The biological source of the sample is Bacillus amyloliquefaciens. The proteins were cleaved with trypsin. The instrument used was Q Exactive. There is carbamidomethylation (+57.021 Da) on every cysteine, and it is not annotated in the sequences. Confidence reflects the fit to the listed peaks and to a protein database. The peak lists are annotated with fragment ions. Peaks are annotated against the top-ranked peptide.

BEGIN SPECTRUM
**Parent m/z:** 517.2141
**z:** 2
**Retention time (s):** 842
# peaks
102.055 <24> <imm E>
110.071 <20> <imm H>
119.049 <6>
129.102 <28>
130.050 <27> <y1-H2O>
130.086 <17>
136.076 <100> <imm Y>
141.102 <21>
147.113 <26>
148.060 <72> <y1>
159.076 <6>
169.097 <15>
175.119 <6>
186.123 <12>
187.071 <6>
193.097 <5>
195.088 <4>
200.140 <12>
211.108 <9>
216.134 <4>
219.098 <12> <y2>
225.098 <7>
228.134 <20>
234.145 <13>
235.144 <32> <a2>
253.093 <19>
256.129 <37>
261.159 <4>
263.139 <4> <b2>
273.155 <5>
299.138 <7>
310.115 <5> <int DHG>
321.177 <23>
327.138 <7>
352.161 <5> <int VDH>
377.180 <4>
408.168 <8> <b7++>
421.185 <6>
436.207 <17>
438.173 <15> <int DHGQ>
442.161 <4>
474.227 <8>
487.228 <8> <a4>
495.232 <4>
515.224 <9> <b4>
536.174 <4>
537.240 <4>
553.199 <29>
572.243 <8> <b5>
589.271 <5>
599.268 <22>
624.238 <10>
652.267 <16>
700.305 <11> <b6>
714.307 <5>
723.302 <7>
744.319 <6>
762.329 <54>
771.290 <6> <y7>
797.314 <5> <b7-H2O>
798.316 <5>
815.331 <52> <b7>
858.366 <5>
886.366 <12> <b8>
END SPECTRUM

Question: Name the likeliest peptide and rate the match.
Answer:
- YVDHGQDAE, probability 0.99